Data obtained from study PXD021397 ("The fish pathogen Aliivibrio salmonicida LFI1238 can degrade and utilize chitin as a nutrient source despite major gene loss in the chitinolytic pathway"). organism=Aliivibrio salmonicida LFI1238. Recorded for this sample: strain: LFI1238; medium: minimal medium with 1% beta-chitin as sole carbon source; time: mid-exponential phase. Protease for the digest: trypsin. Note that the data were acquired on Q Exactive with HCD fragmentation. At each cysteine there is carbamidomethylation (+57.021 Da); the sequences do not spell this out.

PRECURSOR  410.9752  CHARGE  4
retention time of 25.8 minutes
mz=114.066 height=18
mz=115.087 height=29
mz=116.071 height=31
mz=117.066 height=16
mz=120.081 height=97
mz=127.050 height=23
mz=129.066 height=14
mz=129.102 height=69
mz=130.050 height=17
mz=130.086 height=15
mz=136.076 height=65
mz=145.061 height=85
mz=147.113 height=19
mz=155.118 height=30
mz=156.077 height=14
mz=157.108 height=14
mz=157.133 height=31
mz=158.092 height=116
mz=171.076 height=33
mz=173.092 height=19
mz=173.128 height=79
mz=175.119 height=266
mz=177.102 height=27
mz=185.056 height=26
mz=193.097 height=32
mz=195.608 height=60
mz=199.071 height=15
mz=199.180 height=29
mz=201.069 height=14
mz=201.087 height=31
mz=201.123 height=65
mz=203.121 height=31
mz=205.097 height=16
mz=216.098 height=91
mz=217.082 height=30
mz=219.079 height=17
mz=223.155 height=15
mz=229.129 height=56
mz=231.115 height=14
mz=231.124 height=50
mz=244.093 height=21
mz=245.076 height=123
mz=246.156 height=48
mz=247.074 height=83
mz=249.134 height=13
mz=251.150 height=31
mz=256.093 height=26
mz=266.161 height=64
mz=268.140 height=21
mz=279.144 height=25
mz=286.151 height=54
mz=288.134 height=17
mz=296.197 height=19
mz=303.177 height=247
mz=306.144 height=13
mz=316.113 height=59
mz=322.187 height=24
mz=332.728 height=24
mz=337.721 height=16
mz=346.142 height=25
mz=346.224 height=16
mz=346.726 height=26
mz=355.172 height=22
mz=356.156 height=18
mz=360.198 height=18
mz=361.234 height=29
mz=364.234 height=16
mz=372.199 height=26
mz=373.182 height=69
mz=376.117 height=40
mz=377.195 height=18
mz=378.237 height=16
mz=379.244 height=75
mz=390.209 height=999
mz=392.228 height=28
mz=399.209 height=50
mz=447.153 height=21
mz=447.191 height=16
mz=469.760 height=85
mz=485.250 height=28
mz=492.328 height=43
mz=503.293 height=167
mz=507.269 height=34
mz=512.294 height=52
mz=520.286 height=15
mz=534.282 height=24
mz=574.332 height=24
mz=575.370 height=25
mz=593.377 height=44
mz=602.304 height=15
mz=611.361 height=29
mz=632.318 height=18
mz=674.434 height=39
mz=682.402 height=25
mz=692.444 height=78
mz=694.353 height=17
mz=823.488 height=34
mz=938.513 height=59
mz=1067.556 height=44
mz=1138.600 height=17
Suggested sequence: KHILTVMDEAISGAR
Est. probability: 99%
PTMs: none; Precursor mass error: +0.1 ppm; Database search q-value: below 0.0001; Protein: Polyribonucleotide nucleotidyltransferase (pnp, B6ENE6); Protein's organism: Aliivibrio salmonicida; Neutral mass: 1639.872 Da
Ions assigned: 117.066 = int. SG-CO | 127.050 = int. SG-H2O | 129.066 = int. GA | 145.061 = int. SG | 157.108 = y1-H2O | 158.092 = y1-NH3 | 173.092 = int. EA-CO | 173.128 = int. TV-CO | 175.119 = y1 | 195.608 = y4(2+) | 201.087 = int. EA | 201.123 = int. TV | 203.121 = int. VM-CO | 216.098 = int. SGA | 217.082 = int. DE-CO | 219.079 = int. MD-CO | 223.155 = int. HI-CO | 229.129 = y2-NH3 | 231.115 = int. VM | 245.076 = int. DE | 246.156 = y2 | 247.074 = int. MD | 249.134 = b2-NH3 | 251.150 = int. HI | 266.161 = b2 | 286.151 = y3-NH3 | 303.177 = y3 | 316.113 = int. DEA | 337.721 = b6-H2O(2+) | 346.142 = int. VMD | 346.726 = b6(2+) | 361.234 = b3-H2O | 364.234 = int. HIL | 372.199 = y4-H2O | 373.182 = y4-NH3 | 376.117 = int. MDE | 379.244 = b3 | 390.209 = y4 | 447.153 = int. MDEA | 447.191 = int. TVMD | 469.760 = b8(2+) | 492.328 = b4 | 503.293 = y5 | 534.282 = b9(2+) | 574.332 = y6 | 575.370 = b5-H2O | 593.377 = b5 | 674.434 = b6-H2O | 692.444 = b6 | 823.488 = b7 | 938.513 = b8 | 1067.556 = b9 | 1138.600 = b10
Probably mixed in: GYRPQFYFR, 3+, precursor 411.88. Ions: 322.187 = y2 | 377.195 = b3 | 485.250 = y3 | 602.304 = b5 | 632.318 = y4